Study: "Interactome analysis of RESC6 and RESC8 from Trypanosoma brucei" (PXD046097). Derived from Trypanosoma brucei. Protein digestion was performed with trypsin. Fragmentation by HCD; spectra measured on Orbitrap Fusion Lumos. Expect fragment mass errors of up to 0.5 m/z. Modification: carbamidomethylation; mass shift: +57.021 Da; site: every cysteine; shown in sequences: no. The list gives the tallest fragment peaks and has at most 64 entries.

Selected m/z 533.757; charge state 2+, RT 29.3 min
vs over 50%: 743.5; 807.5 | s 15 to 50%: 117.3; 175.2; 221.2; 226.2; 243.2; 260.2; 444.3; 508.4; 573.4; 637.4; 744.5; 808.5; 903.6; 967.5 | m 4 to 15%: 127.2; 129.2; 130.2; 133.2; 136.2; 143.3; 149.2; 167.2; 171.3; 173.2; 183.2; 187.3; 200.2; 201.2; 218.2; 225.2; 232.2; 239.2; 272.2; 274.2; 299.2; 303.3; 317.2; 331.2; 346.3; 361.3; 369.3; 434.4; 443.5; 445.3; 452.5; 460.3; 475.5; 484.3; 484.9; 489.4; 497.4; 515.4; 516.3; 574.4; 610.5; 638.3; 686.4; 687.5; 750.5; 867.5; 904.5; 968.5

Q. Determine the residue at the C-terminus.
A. Residue: arginine (R).

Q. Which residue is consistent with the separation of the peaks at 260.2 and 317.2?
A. The residue matching the gap of 57.0 is glycine (G), residue mass 57.0.

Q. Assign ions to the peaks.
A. 175.2 [y1+], 274.2 [y2+], 361.3 [y3+], 508.4 [y4+], 637.4 [y5+], 750.5 [y6+], 807.5 [y7+], 967.5 [y8+], 484.3 [y8++], 260.2 [b2+], 317.2 [b3+], 475.5 [y8-H2O++], 243.2 [b2-NH3+], 299.2 [b3-H2O+], 232.2 [a2+], 638.3 [y5+ 13C], 808.5 [y7+ 13C], 968.5 [y8+ 13C]

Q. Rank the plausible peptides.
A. VCGLEM[Oxidation]SVR
Estimated confidence: near certain